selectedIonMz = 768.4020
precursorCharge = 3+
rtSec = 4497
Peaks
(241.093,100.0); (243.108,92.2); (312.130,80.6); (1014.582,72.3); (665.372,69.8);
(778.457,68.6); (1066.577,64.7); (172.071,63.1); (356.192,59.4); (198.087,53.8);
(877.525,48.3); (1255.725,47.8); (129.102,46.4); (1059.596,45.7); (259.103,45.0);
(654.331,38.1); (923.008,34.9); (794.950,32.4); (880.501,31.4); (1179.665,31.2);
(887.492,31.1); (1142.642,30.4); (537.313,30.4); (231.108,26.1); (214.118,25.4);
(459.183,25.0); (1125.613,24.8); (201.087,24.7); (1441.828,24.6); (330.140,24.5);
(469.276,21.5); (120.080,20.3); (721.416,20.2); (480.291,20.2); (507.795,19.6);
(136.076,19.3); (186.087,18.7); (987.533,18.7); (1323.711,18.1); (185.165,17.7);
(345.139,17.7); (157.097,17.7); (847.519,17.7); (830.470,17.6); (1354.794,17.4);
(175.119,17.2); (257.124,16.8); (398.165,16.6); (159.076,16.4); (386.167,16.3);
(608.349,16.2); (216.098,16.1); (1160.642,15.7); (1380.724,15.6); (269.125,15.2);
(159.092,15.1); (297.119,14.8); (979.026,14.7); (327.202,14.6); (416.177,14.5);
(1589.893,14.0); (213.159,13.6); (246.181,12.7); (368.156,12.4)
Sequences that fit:
- [Carbamyl]-AGSAEANAFSVLQHVLGAGPHVK 0.99
Formula: C101H159N31O31
Precursor error: +1.0 ppm
Taxon: Homo sapiens
Neutral mass: 2302.184 Da
Ions assigned: F immonium (120.080), y1-H2O (129.102), int SA (159.076), b2 (172.071), int VL-CO (185.165), int AN (186.087), int GSA-H2O (198.087), int AE (201.087), int VL (213.159), int GSA (216.098), a3 (231.108), b3-H2O (241.093), y2 (246.181), int ANA (257.124), b3 (259.103), b4-H2O (312.130), b4 (330.140), int GSAE (345.139), int AEAN (386.167), b5 (459.183), y4 (480.291), y10 2+ (507.795), y5 (537.313), y6 (608.349), y7 (665.372), y14 2+ (721.416), y8 (778.457), y15 2+ (794.950), y16 2+ (830.470), y9 (877.525), y17 2+ (887.492), y18 2+ (923.008), y19-NH3 2+ (979.026), y19 2+ (987.533), y10 (1014.582), y11-NH3 (1125.613), y11 (1142.642), y12 (1255.725), y13 (1354.794), y14 (1441.828)

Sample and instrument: The sample was obtained from Homo sapiens. Sample details: clinical group: histologically normal; time: adult; material: monocytes; extract: basic reversed-phase peptide fractionation; method: basic reversed-phase fractionation, LTQ Orbitrap Elite; fraction: 06. Frag. method: HCD.